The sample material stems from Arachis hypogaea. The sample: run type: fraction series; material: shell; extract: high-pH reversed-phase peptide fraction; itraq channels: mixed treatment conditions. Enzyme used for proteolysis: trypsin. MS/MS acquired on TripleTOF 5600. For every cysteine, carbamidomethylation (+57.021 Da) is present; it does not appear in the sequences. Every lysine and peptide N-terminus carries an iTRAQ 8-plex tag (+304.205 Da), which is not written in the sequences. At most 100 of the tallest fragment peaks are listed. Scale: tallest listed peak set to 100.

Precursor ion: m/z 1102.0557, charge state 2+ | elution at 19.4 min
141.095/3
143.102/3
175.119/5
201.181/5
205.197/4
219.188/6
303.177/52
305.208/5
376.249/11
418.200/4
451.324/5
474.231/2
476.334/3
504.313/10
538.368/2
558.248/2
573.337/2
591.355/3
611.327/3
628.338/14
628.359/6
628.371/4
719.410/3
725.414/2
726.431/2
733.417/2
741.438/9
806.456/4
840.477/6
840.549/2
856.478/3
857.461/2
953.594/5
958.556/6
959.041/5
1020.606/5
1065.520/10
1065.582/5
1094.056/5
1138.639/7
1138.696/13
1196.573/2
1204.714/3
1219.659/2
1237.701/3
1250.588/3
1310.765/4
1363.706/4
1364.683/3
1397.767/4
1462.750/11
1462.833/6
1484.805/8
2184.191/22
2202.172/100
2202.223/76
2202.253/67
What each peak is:
m/z 175.119: y(1)
m/z 303.177: y(2)
m/z 376.249: b(1)
m/z 418.200: y(3)
m/z 504.313: b(2)
m/z 573.337: b(3)-H2O
m/z 611.327: y(5)-NH3
m/z 628.338: y(5)
m/z 719.410: b(4)
m/z 741.438: y(6)
m/z 840.477: y(7)
m/z 953.594: y(8)
m/z 1065.520: b(8)
m/z 1138.639: y(10)
m/z 1250.588: b(10)
m/z 1462.750: b(12)
Candidates, best first:
- AQSQSSGDGQIVLPLDQR 0.99
Chemical formula: C85[13C]7H155N28[15N]O33
Calculated monoisotopic mass: 2202.1547 Da
Precursor error: -26.3 ppm
Share of listed intensity explained: 27%
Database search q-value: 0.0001
Measured neutral mass: 2202.097 Da
Stretches of unproven order: S3-Q4, S5-D8, G9-Q10, P14-L15